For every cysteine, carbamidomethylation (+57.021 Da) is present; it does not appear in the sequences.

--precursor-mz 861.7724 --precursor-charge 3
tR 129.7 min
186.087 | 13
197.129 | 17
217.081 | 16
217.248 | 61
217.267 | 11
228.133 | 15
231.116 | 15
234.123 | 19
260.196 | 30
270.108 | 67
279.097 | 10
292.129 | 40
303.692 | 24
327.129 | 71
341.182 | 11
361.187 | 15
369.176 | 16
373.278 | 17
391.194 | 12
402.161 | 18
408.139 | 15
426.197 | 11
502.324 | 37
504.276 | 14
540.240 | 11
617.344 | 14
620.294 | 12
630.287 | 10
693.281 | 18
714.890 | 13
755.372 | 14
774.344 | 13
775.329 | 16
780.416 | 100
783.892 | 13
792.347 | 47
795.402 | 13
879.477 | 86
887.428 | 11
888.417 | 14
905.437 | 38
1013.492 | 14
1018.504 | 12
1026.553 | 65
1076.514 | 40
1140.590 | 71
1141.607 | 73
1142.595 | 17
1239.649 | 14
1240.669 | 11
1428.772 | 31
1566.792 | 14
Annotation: 260.20: y2; 373.28: y3; 502.32: y4; 617.34: y5; 780.42: y6; 879.48: y7; 1026.55: y8; 1140.59: y9; 1239.65: y10; 217.08: b2; 402.16: b4; 693.28: b6; 792.35: b7; 905.44: b8; 1018.50: b9; 774.34: b7-H2O; 775.33: b7-NH3; 887.43: b8-H2O; 888.42: b8-NH3; 186.09: internal GQ; 228.13: internal QV; 270.11: internal PGD; 279.10: internal YD; 292.13: internal QY; 327.13: internal GPGD; 361.19: internal VNF; 369.18: internal PGDV; 391.19: internal YQV; 408.14: internal YDE; 504.28: internal YQVI; 630.29: internal PGDVNF
Putative peptide: TDGQYQVIIGPGDVNFVYDEIIK
Probability correct: 99%
Other candidates: -
Molecular formula: C118H179N27O38
Calculated monoisotopic mass: 2582.2904 Da
Source protein: PTS system sucrose-specific EIIBCA component (scrA, P12655)
Protein's organism: Streptococcus mutans
Observed mass: 2582.295 Da

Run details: Organism: Streptococcus mutans serotype C. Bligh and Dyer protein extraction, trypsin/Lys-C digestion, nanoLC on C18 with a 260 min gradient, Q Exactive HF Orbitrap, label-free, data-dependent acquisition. Conditions of this sample: material: cytoplasmic membrane; medium: Terleckyj defined medium; genotype: srtA deletion. Digestion protease: trypsin. Instrument used: Q Exactive HF.